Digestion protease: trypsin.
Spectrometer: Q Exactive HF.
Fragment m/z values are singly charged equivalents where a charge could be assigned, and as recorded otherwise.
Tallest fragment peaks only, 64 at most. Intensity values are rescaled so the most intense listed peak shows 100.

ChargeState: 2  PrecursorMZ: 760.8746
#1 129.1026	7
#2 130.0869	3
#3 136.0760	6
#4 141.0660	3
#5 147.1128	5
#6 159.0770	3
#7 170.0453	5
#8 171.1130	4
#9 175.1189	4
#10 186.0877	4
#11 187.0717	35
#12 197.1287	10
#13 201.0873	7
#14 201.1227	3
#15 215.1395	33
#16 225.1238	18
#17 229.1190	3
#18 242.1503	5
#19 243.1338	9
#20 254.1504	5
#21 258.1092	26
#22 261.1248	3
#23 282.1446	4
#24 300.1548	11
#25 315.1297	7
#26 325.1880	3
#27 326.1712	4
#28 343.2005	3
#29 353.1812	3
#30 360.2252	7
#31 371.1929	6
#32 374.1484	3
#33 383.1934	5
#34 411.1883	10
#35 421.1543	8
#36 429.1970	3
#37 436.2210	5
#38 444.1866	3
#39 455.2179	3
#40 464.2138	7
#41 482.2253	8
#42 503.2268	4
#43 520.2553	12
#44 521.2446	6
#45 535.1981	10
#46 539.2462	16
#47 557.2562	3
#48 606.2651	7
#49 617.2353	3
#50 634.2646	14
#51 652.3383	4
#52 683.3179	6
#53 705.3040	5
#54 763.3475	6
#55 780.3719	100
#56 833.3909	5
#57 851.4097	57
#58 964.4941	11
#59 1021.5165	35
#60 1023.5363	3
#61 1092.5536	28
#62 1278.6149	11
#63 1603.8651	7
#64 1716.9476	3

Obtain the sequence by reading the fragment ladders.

The neutral mass is 1519.735 Da for the 2+ precursor at m/z 760.8746.

The y series goes from the C-terminus, and its starting value is water plus a proton (19.018):
y1 147.1128: +128.0950 = K
y3 360.2252: +213.1124 = maybe G + R, or N + V; order not shown
y4 520.2553: +160.0301 = C(+57.02)
y5 683.3179: +163.0626 = Y
y6 780.3719: +97.0540 = P
y7 851.4097: +71.0378 = A
y8 964.4941: +113.0844 = L/I
y9 1021.5165: +57.0224 = G
y10 1092.5536: +71.0371 = A
y ion 1278.6149: +186.0613 = maybe W, or A + D, or E + G; order not shown
Step from the last y ion to MH+: 242.13 = maybe E + L/I, or K + N; order not shown

For the b series, read from the N-terminus and start from a proton (1.007):
b2 243.1338: +242.1265 = maybe E + L/I, or K + N; order not shown
b3 300.1548: +57.0210 = G
b4 429.1970: +129.0422 = E
b ion 557.2562: +128.0592 = maybe Q, or A + G; order not shown

Reading, N- to C-terminus: (242.1265 Da)GEAGLAPYC[+57.0215](213.1124 Da)K (unresolved stretches are given as masses). Each L may be isoleucine.

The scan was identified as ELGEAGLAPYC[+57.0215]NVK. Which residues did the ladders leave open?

242.1265 = EL (calculated 242.127)
213.1124 = NV (calculated 213.111)
The whole peptide comes to 1519.734 Da, against 1519.735 measured.

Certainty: 99%
Assigned peaks: 147.1128 is y1+, 360.2252 is y3+, 520.2553 is y4+, 683.3179 is y5+, 780.3719 is y6+, 851.4097 is y7+, 964.4941 is y8+, 1021.5165 is y9+, 1092.5536 is y10+, 1278.6149 is y12+, 243.1338 is b2+, 300.1548 is b3+, 429.1970 is b4+, 557.2562 is b6+, 129.1026 is y1-H2O+, 130.0869 is y1-NH3+, 343.2005 is y3-NH3+, 503.2268 is y4-NH3+, 763.3475 is y6-NH3+, 225.1238 is b2-H2O+, 282.1446 is b3-H2O+, 411.1883 is b4-H2O+, 482.2253 is b5-H2O+, 539.2462 is b6-H2O+, 215.1395 is a2+, 159.0770 is internal GE-CO, 171.1130 is internal LG, 187.0717 is internal GE, 201.0873 is internal EA, 242.1503 is internal AGL, 258.1092 is internal GEA, 261.1248 is internal PY, 315.1297 is internal GEAG, 371.1929 is internal LGEA, 374.1484 is internal C[+57.0215]NV, 421.1543 is internal PYC[+57.0215], 535.1981 is internal PYC[+57.0215]N, 634.2646 is internal PYC[+57.0215]NV, 136.0760 is immonium Y